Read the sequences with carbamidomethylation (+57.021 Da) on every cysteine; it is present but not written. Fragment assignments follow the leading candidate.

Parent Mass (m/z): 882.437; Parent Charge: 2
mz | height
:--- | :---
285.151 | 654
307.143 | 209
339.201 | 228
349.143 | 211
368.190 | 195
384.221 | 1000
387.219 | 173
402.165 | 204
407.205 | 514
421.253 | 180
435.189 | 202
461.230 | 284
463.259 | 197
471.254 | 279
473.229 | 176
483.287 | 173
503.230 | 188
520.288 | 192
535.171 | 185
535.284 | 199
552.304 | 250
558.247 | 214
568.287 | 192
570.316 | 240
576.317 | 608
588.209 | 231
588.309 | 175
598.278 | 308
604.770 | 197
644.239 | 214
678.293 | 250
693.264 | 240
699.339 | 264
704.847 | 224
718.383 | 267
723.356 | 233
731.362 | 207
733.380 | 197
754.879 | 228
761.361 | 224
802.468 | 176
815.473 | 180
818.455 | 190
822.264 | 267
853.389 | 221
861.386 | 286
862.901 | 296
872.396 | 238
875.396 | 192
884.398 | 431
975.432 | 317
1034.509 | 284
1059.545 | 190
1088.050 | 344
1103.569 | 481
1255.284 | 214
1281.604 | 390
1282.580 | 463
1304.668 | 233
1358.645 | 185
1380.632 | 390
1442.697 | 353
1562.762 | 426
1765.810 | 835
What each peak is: 285.151: b3 | 307.143: y2 | 384.221: b4 | 483.287: b5 | 552.304: b6-18 | 570.316: b6 | 576.317: y5 | 731.362: y13-18^2+ | 1034.509: y9 | 1358.645: b13 | 1380.632: y12
Interpretation: VGQVVSCN(deam)LETGLVCK, probability 90%
Chemical formula: C73H126N20O26S2
Theoretical neutral mass: 1762.8594 Da
Intensity explained: 23%
Bonds covered: 8 of 15
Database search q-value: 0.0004
Protein match: Mucin-2 (Muc5b, E9Q5I3)
Protein positions: 3678-3693
Order not fixed by the main ion series: V1-Q3, N8-T11, G12-L13, C15-K16

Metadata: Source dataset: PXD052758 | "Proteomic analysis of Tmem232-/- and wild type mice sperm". Biological source: Mus musculus. The study asks how loss of the transmembrane protein TMEM232 causes immotile, malformed sperm and male infertility in mice. Sperm from caudal epididymides of three Tmem232 knockout and three wild-type adult mice were compared by TMT-labelled quantitative proteomics. The peptides come from proteins digested with trypsin. Spectra were acquired on timsTOF Pro. Fragments with a clear isotope pattern were recalculated as singly charged ions.